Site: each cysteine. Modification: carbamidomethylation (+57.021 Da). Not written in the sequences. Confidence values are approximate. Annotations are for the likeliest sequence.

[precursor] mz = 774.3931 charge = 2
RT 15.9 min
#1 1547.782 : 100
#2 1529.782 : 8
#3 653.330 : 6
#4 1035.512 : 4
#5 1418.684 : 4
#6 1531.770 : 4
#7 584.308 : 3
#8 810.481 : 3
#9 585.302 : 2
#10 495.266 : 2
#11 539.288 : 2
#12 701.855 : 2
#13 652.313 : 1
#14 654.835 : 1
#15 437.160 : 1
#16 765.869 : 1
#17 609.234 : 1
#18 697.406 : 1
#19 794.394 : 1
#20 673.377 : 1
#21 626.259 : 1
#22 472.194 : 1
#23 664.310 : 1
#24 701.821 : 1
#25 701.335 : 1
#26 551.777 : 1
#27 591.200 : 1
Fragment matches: 495.27 (y5-H2O), 584.31 (y6), 653.33 (y12^2), 664.31 (b12-NH3^2), 697.41 (y7), 701.34 (b13^2), 765.87 (precursor-NH3^2), 810.48 (y8), 1035.51 (b9), 1547.78 (precursor)
Best hit: LENDHEIIAHTAGK
Estimated confidence: 0.90
Modified residues: none | Molecular formula: C66H106N20O23 | Taxon: Caulobacter vibrioides | Order not fixed by the main ion series: L1-E2, N3-E6, H10-G13

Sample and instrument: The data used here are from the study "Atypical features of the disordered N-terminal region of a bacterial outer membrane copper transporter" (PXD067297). This sample is of Caulobacter vibrioides NA1000 origin. Experimental condition: strain: NA1000; medium: PYE. Proteolytic enzyme: trypsin. The mass spectrometer was timsTOF Pro.